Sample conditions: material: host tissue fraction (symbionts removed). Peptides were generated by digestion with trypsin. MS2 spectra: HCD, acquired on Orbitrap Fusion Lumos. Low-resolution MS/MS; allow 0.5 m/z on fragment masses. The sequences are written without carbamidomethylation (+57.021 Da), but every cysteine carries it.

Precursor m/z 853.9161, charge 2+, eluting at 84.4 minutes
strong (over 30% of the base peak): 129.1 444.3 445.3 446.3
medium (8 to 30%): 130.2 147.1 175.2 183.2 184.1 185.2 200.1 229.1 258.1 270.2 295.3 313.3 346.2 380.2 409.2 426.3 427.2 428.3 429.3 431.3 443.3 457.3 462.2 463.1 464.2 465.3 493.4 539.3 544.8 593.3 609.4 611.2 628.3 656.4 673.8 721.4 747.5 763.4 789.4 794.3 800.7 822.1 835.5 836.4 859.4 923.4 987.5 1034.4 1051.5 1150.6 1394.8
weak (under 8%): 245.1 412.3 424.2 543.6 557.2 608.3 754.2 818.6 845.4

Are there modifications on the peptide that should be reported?
Yes, the peptide is modified: oxidation on M12.

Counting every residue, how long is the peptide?
It has 15 residues.

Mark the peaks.
147.1 is y1, 346.2 is y3, 493.4 is y4, 608.3 is y5, 721.4 is y6, 836.4 is y7, 923.4 is y8, 462.2 is y8++, 1051.5 is y9, 1150.6 is y10, 1394.8 is y12, 818.6 is y14++, 200.1 is b2, 313.3 is b3, 428.3 is b4, 557.2 is b5, 656.4 is b6, 129.1 is y1-H2O, 1034.4 is y9-NH3, 183.2 is b2-NH3, 295.3 is b3-H2O, 539.3 is b5-H2O

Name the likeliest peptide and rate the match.
AKLDEVQSDLDM(+15.99)AQK
P(correct): 0.99